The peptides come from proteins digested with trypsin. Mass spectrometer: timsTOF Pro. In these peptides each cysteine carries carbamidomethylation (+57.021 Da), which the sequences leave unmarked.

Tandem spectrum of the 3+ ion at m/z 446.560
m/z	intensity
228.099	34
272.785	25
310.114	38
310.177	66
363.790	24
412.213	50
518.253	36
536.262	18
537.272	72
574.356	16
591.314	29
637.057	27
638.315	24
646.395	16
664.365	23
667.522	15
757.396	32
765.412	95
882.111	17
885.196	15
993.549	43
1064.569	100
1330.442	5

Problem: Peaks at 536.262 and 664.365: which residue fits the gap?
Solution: Between the peaks lies a gap of 128.103, matching lysine (K), for which the residue mass is 128.095.

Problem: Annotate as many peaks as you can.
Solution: 310.177 is y2 +YK; 536.262 is y4 +PE; 664.365 is y5 +K; 765.412 is y6 +T; 1064.569 is y9 +ADL; 518.253 is y4-H2O

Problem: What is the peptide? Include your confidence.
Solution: SWADLTKPEYK
Conf.: firm, 99%
Also possible: none

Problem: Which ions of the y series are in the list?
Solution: y2, y4, y5, y6 and y9.

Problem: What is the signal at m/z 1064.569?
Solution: m/z 1064.569 = y9; the last 9 residues (ADLTKPEYK), charge 1+.